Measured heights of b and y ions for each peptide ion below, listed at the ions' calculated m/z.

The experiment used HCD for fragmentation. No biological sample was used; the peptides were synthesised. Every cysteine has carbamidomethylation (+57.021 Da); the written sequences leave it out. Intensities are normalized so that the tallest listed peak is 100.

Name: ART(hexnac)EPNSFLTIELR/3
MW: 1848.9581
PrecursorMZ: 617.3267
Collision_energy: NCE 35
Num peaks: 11
175.119 47 y1
228.146 7 b2
288.203 100 y2
417.246 19 y3
530.330 12 y4
631.377 50 y5
744.461 32 y6
891.530 9 y7
978.562 8 y8
1092.605 8 y9
1189.658 78 y10

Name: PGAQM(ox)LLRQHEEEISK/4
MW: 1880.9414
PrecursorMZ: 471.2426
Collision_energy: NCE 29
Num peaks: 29
147.113 23 y1
155.081 8 b2
234.145 31 y2
347.229 12 y3
354.177 8 b4
383.538 12 b10+++
426.552 23 b11+++
436.211 4 y7++
469.566 19 b12+++
476.271 12 y4
501.213 8 b5
506.274 15 b9++
510.264 4 y12+++
512.581 50 b13+++
550.275 4 b14+++
552.951 8 y13+++
574.803 19 b10++
576.630 15 y14+++
578.291 12 y9++
579.286 15 b15+++
595.637 100 y15+++
605.314 31 y5
634.833 23 y10++
639.325 8 b11++
691.375 15 y11++
734.357 19 y6
764.893 12 y12++
768.367 42 b13++
828.922 8 y13++

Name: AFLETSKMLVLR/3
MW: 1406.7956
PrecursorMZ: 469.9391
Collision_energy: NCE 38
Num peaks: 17
175.119 32 y1
219.113 30 b2
288.203 17 y2
332.197 2 b3
380.249 10 y6++
387.271 31 y3
423.765 7 y7++
474.289 19 y8++
500.355 59 y4
538.810 11 y9++
595.352 15 y10++
631.396 100 y5
668.886 1 y11++
759.491 30 y6
846.523 43 y7
947.571 49 y8
1076.613 19 y9

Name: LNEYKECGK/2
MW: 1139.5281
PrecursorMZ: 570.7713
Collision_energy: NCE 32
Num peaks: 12
147.113 35 y1
204.134 16 y2
228.134 63 b2
357.177 22 b3
364.165 47 y3
457.208 16 y7++
493.208 44 y4
514.229 100 y8++
621.302 51 y5
784.366 75 y6
913.408 80 y7
1027.451 40 y8

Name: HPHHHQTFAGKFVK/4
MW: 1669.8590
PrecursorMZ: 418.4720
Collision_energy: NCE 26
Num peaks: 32
147.113 43 y1
197.128 6 y3++
235.119 83 b2
246.181 14 y2
255.122 6 b4++
289.687 6 y5++
292.472 9 b7+++
323.651 6 b5++
325.205 6 y6++
372.178 20 b3
387.681 14 b6++
388.217 49 y10+++
393.250 37 y3
433.903 20 y11+++
438.205 51 b7++
479.590 31 y12+++
508.925 6 b13+++
509.237 43 b4
511.739 20 b8++
511.941 100 y13+++
513.293 20 y9++
521.345 11 y4
547.257 11 b9++
575.768 9 b10++
578.366 40 y5
581.822 11 y10++
639.816 6 b11++
649.403 43 y6
650.352 29 y11++
718.881 9 y12++
796.472 17 y7
897.519 6 y8

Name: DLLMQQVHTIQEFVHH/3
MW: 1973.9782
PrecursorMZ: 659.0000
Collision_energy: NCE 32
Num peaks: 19
156.077 90 y1
229.118 100 b2
293.136 25 y2
342.202 38 b3
392.204 7 y3
473.243 3 b4
539.273 6 y4
574.286 14 y9++
623.820 7 y10++
668.315 6 y5
687.849 9 y11++
751.879 22 y12++
817.399 77 y13++
873.941 54 y14++
909.458 13 y7
910.462 5 b15++
1010.505 20 y8
1147.564 19 y9
1246.633 3 y10

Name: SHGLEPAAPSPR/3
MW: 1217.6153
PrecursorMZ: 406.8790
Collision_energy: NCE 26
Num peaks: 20
175.119 4 y1
225.098 4 b2
228.632 43 y4++
262.627 2 b5++
264.150 5 y5++
272.172 9 y2
282.120 3 b3
311.153 27 b6++
346.672 7 b7++
348.195 3 y7++
359.204 10 y3
382.190 6 b8++
395.204 7 b4
456.257 100 y4
524.246 41 b5
527.294 23 y5
598.331 5 y6
692.336 34 b7
695.383 1 y7
763.373 9 b8

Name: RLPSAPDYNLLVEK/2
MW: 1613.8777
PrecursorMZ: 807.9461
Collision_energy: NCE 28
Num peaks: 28
147.113 37 y1
270.192 12 b2
276.155 63 y2
375.224 49 y3
450.732 6 b8++
454.277 4 b4
488.308 24 y4
507.754 53 b9++
525.314 22 b5
564.296 100 b10++
601.392 6 y5
620.838 41 b11++
670.372 20 b12++
673.354 4 y12++
715.435 4 y6
734.893 6 b13++
737.394 47 b7
878.498 25 y7
900.457 12 b8
1014.500 55 b9
1090.578 8 y9
1127.584 59 b10
1161.615 2 y10
1240.668 61 b11
1339.737 63 b12
1345.700 6 y12
1458.784 4 y13
1468.779 35 b13

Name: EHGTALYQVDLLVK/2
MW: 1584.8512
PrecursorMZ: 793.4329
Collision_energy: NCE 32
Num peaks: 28
147.113 35 y1
246.181 37 y2
267.109 100 b2
324.130 29 b3
359.265 16 y3
386.685 3 b7++
425.178 11 b4
450.714 9 b8++
472.349 31 y4
496.215 15 b5
557.762 21 b10++
587.376 19 y5
609.299 27 b6
686.445 11 y6
728.912 21 y13++
772.362 16 b7
814.503 16 y7
900.421 15 b8
977.567 44 y8
999.489 6 b9
1090.651 23 y9
1114.516 23 b10
1161.688 26 y10
1227.600 21 b11
1262.735 14 y11
1319.757 57 y12
1340.684 10 b12
1439.753 3 b13